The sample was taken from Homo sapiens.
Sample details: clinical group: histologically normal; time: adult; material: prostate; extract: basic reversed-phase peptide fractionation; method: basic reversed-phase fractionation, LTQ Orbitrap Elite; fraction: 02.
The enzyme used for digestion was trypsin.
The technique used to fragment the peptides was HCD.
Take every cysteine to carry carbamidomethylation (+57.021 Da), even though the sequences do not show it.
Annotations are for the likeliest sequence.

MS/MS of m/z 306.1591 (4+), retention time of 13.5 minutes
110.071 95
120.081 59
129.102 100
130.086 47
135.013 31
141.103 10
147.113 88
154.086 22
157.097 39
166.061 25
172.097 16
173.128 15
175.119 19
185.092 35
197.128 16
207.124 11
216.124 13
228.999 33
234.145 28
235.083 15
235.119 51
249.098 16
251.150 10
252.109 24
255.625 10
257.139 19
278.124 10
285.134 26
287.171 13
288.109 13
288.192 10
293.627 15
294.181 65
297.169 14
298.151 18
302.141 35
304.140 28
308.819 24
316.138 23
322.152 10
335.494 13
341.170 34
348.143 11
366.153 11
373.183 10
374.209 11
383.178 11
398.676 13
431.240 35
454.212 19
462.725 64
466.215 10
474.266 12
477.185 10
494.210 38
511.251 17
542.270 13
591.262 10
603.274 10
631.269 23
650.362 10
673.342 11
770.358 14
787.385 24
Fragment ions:
m/z 110.071: imm. H
m/z 120.081: imm. F
m/z 129.102: y1-H2O
m/z 130.086: y1-NH3
m/z 147.113: y1
m/z 157.097: int. SP-CO
m/z 173.128: a2
m/z 185.092: int. SP
m/z 207.124: int. PH-CO
m/z 216.124: y3(2+)
m/z 235.119: int. PH
m/z 252.109: int. HN
m/z 257.139: int. HF-CO
m/z 285.134: int. HF
m/z 294.181: y2
m/z 304.140: int. SPH-H2O
m/z 308.819: y7(3+)
m/z 322.152: int. SPH
m/z 341.170: y8(3+)
m/z 366.153: int. HNN
m/z 431.240: y3
m/z 454.212: y7-NH3(2+)
m/z 462.725: y7(2+)
m/z 494.210: int. HNNQ
m/z 511.251: y8(2+)
m/z 542.270: y4-NH3
m/z 591.262: int. PHNNQ
m/z 673.342: y5
m/z 770.358: y6-NH3
m/z 787.385: y6
Candidates, best first:
1. ISPHNNQHFK - 0.99
Modifications: none; Elemental formula: C54H80N18O15; Precursor error: +1.8 ppm; Matched intensity: 65%; Taxon: Homo sapiens; Order not fixed by the main ion series: I1-S2, N6-Q7